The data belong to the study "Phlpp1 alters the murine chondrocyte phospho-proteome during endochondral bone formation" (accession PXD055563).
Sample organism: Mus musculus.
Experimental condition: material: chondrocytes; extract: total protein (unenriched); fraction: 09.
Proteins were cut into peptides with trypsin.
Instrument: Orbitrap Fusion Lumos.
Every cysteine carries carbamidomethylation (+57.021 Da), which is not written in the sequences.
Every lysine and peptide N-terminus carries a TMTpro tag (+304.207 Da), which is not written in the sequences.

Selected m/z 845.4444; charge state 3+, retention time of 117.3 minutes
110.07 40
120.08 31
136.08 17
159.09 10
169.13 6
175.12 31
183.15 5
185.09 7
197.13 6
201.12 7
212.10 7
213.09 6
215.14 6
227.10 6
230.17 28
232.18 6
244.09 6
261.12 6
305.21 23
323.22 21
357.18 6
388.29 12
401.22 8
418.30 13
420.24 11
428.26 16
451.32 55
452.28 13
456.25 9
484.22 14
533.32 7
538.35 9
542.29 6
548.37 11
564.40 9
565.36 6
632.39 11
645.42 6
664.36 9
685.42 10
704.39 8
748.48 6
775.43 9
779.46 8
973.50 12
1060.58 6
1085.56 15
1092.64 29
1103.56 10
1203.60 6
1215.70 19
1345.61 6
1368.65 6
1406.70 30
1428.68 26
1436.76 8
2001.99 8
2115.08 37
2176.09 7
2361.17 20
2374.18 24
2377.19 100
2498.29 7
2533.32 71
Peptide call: DIVFLVDGSSSLGPSNFNAIR with a sodium ion in place of a proton (+21.982 Da); the site is not settled (40%)
Neutral mass: 2533.311 Da
Fragment assignments: imm F = 120.08, y_1 = 175.12, intact tag = 305.21, b_1 = 420.24, y_4-NH3 = 456.25, b_2 = 533.32, b_3 = 632.39, b_4 = 779.46, y_14 = 1406.70, y_19 = 2001.99, y_20 = 2115.08, b_18 = 2176.09